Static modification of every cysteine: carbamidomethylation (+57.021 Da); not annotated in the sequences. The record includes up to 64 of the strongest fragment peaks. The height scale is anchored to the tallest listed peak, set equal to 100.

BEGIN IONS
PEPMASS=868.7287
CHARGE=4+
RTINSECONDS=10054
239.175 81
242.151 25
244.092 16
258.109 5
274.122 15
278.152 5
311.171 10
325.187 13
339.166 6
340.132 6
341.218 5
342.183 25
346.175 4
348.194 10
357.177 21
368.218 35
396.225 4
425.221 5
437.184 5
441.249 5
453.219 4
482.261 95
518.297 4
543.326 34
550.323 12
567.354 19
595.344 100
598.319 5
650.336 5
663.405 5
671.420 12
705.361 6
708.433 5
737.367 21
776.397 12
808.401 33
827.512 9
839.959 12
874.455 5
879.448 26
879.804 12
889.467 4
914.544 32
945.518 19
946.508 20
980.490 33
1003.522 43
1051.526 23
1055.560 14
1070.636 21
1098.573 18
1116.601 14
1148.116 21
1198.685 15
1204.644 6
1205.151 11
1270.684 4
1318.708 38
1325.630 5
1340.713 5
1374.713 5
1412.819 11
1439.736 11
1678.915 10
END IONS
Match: [Delta:H(2)C(2)]-VLENILQPMIVSGMLEHETIQGVSGVKPTGLR (good)
Mods: an acetaldehyde adduct on the N-terminus
Protein: Unconventional myosin-Va (Myo5a, Q99104)
Residues: 1614-1645
Species: Mus musculus
Order taken from the database: V1-L2, P8-M9, S12-E16, H17-E18, T19-I20, G22-V23, G25-V26, P28-R32
Fragment assignments: 543.326 is y5; 671.420 is y6; 827.512 is y8; 914.544 is y9; 1070.636 is y11; 1198.685 is y12; 1412.819 is y14; 1678.915 is y16; 839.959 is y16++; 1098.573 is y21++; 1148.116 is y22++; 1204.644 is y23++; 1318.708 is y25++; 239.175 is b2; 368.218 is b3; 482.261 is b4; 595.344 is b5; 708.433 is b6; 1270.684 is b23-H2O++; 567.354 is a5; 242.151 is LQ internal; 244.092 is EN internal; 339.166 is LEN-H2O internal; 341.218 is NIL internal; 342.183 is PMI internal; 357.177 is LEN internal; 441.249 is PMIV internal; 1205.151 is y23++ isotope

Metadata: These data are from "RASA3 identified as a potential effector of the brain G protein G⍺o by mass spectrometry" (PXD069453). The sample originates from Mus musculus. Conditions of this sample: material: whole brain lysate immunoprecipitate; treatment: anti-Gαo IP, GDP; dose: 100 µM nucleotide; extract: gel plug in-gel tryptic digest. Digestion protease: trypsin. What were the spectra measured on? Q Exactive Plus.